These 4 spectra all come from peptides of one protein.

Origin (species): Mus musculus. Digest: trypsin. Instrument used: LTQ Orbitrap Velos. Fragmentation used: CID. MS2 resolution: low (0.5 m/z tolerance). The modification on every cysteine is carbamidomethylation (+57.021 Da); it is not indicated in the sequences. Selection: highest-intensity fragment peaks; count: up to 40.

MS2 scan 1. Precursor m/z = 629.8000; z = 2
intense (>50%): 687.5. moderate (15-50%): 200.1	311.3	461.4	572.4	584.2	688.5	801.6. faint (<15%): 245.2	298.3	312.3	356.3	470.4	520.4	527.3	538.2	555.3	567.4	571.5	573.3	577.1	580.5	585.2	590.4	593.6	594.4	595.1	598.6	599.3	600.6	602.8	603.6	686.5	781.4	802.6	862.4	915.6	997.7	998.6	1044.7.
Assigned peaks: 298.3 -> y2 | 461.4 -> y3 | 590.4 -> y4 | 687.5 -> y5 | 801.6 -> y6 | 915.6 -> y7 | 1044.7 -> y8 | 580.5 -> y9 2+ | 572.4 -> b5 | 571.5 -> y9-H2O 2+ | 555.3 -> b5-NH3 | 781.4 -> b7-NH3 | 688.5 -> y5 M+1 | 802.6 -> y6 M+1
Sequence: VDENNPEYLR[+10.0083]
Reliability: secure, 99%

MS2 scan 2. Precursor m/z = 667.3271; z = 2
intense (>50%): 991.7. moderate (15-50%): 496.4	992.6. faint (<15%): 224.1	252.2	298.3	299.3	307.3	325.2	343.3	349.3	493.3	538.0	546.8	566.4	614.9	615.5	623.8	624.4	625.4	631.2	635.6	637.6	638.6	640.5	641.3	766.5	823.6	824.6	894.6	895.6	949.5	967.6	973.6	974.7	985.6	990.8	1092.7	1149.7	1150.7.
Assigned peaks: 252.2 -> y2 | 349.3 -> y3 | 637.6 -> y7 | 766.5 -> y8 | 823.6 -> y9 | 894.6 -> y10 | 991.7 -> y11 | 496.4 -> y11 2+ | 1092.7 -> y12 | 1149.7 -> y13 | 343.3 -> b4 | 985.6 -> b12 | 973.6 -> y11-H2O | 566.4 -> y13-H2O 2+ | 224.1 -> b3-H2O | 325.2 -> b4-H2O | 967.6 -> b12-H2O | 638.6 -> y7 M+1 | 824.6 -> y9 M+1 | 895.6 -> y10 M+1 | 992.6 -> y11 M+1 | 1150.7 -> y13 M+1
Sequence: SPGTPAGEGSGSPPK[+8.0142]
Reliability: secure, 99%

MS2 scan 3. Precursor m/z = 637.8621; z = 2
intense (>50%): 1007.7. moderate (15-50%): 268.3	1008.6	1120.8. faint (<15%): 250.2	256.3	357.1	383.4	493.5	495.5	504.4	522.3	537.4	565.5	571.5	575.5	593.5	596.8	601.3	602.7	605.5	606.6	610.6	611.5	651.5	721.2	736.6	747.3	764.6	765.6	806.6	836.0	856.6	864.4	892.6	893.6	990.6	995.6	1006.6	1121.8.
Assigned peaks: 268.3 -> y2 | 383.4 -> y3 | 995.6 -> y8 | 537.4 -> b4 | 651.5 -> b5 | 764.6 -> b6 | 892.6 -> b7 | 1007.7 -> b8 | 1120.8 -> b9 | 250.2 -> y2-H2O | 606.6 -> y5-H2O | 990.6 -> b8-NH3 | 736.6 -> a6 | 765.6 -> b6 M+1 | 893.6 -> b7 M+1 | 1008.6 -> b8 M+1 | 1121.8 -> b9 M+1
Sequence: IR[+10.0083]EQNLQDIK[+8.0142]
Reliability: secure, 99%

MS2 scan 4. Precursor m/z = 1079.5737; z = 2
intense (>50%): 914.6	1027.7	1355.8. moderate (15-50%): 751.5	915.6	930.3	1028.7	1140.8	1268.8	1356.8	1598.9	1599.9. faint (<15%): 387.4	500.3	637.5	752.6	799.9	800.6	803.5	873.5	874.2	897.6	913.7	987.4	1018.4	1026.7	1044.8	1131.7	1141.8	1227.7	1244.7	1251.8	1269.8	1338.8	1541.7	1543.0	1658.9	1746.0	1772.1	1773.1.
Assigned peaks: 387.4 -> y3 | 500.3 -> y4 | 637.5 -> y5 | 751.5 -> y6 | 914.6 -> y7 | 1027.7 -> y8 | 1140.8 -> y9 | 1268.8 -> y10 | 1355.8 -> y11 | 1598.9 -> y13 | 799.9 -> y13 2+ | 1746.0 -> y14 | 930.3 -> y15 2+ | 803.5 -> b7 | 1018.4 -> b9 | 1131.7 -> b10 | 1244.7 -> b11 | 1658.9 -> b14 | 1772.1 -> b15 | 897.6 -> y7-NH3 | 1251.8 -> y10-NH3 | 1338.8 -> y11-NH3 | 1227.7 -> b11-NH3 | 873.5 -> y14 2+ or b8-NH3 | 987.4 -> y16 2+ or b17 2+ | 752.6 -> y6 M+1 | 915.6 -> y7 M+1 | 1028.7 -> y8 M+1 | 1141.8 -> y9 M+1 | 1269.8 -> y10 M+1 | 1356.8 -> y11 M+1 | 1599.9 -> y13 M+1 | 1773.1 -> b15 M+1
Sequence: LADLFGWSQLIYNHITTR[+10.0083]
Reliability: secure, 99%

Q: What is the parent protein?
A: Alpha-adducin (Add1, Q9QYC0).

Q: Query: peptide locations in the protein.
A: VDENNPEYLR (28-37), LADLFGWSQLIYNHITTR (155-172), SPGTPAGEGSGSPPK (355-369), IREQNLQDIK (506-515).

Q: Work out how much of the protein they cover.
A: 53 of the 735 residues, or 7%.